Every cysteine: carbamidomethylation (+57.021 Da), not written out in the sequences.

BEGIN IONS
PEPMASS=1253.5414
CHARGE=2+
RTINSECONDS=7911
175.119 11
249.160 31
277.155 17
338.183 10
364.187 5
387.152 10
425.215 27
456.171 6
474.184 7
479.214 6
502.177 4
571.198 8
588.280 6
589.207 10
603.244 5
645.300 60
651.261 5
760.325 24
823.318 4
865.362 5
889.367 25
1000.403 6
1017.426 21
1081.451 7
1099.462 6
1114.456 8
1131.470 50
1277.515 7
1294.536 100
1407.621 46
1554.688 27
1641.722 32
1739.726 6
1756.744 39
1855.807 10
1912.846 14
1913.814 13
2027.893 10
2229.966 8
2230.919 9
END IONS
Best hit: LYSDN(+0.98)GVDSFIYNQEDGYSYR
Estimated confidence: 0.95
Observed mass: 2505.068 Da | Order not shown by the fragments: L1-Y2
Peaks accounted for:
175.119  y(1)
249.160  a(2)
277.155  b(2)
338.183  y(2)
364.187  b(3)
387.152  int(DN(+0.98)GV)
425.215  y(3)
479.214  b(4)
588.280  y(4)
645.300  y(5)
651.261  b(6)
760.325  y(6)
865.362  b(8)
889.367  y(7)
1000.403  y(8)-17
1017.426  y(8)
1081.451  b(10)-18
1099.462  b(10)
1131.470  y(9)
1277.515  y(10)-17
1294.536  y(10)
1407.621  y(11)
1554.688  y(12)
1641.722  y(13)
1739.726  y(14)-17
1756.744  y(14)
1855.807  y(15)
1912.846  y(16)

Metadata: organism=Staphylococcus aureus. The study examines how the atypical small RNA RsaC of Staphylococcus aureus controls the oxidative stress response, manganese import and nutritional immunity. Label-free proteomics compared cytoplasmic proteins of tested strains grown for 6 h in BHI or in manganese-depleted (chelex-treated) BHI with or without added MnCl2. Sample conditions: material: cytoplasmic proteins; method: label-free nanoLC-MS/MS. Protein digestion was performed with trypsin.